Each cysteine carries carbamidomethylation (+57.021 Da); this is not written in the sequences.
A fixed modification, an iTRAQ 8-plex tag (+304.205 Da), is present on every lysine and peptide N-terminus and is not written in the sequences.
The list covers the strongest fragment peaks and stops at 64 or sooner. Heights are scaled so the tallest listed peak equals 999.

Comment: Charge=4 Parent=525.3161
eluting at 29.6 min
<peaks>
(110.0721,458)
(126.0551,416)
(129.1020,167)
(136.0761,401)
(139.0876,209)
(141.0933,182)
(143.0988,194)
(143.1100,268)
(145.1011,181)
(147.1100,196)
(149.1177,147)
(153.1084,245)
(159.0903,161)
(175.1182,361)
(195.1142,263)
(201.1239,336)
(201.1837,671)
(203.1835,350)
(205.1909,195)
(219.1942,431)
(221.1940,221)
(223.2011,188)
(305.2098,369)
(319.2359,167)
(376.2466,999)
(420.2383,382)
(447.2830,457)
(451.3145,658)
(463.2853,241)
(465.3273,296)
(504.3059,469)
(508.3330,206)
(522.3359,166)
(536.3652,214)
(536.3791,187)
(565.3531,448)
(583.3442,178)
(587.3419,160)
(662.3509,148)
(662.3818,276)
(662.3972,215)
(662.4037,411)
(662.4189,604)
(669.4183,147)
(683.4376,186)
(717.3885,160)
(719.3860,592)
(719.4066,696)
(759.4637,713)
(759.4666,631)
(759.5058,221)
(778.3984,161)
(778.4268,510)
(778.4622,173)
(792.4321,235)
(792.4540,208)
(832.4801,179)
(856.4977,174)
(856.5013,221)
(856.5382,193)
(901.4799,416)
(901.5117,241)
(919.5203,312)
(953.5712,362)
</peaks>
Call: AAGTGGLSLLPPPPGGK (secure, 99%)
PTMs: only the fixed ones
Error: -2.6 ppm
Stretches of unproven order: T4-G5
Peaks accounted for:
m/z 451.3145: y1
m/z 508.3330: y2
m/z 565.3531: y3
m/z 662.4189: y4
m/z 759.4666: y5
m/z 953.5712: y7
m/z 376.2466: b1
m/z 447.2830: b2
m/z 504.3059: b3
m/z 662.3818: b5
m/z 719.4066: b6
m/z 832.4801: b7
m/z 919.5203: b8
m/z 587.3419: b4-H2O
m/z 901.5117: b8-H2O
m/z 305.2098: cleaved tag

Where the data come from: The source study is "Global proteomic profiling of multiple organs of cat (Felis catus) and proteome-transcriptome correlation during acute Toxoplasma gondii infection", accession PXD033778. In terms of species, the sample is from Felis catus. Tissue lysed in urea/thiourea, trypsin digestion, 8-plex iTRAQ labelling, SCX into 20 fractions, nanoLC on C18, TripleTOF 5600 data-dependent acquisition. Proteolytic enzyme: trypsin. The measurements were made on TripleTOF 5600.